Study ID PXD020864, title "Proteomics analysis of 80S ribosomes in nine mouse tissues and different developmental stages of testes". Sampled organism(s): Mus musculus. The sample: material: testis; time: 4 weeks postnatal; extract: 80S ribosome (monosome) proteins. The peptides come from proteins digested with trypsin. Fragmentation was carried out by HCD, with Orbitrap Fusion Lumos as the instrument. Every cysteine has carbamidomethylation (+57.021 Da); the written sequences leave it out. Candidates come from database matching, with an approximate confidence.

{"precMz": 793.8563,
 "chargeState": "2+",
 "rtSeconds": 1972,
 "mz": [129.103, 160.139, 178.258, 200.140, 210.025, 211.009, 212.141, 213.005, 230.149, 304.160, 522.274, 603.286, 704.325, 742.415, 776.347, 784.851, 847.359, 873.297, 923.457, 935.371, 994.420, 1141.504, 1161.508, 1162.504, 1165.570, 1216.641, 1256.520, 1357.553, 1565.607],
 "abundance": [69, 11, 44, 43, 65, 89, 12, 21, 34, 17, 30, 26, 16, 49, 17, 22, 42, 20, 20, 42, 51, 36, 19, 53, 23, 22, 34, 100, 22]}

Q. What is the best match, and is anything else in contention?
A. TKTDFFEDENGQR - firm

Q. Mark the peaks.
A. 212.141 b2-H2O, 230.149 b2, 603.286 y5, 784.851 parent-H2O++, 847.359 y7, 994.420 y8, 1141.504 y9, 1256.520 y10, 1357.553 y11

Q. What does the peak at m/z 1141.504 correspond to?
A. Peak at m/z 1141.504, assigned y9: the last 9 residues (FFEDENGQR), charge 1+.

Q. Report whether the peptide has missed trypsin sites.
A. 1 in total, after K2.

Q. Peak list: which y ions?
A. y5, y7, y8, y9, y10 and y11.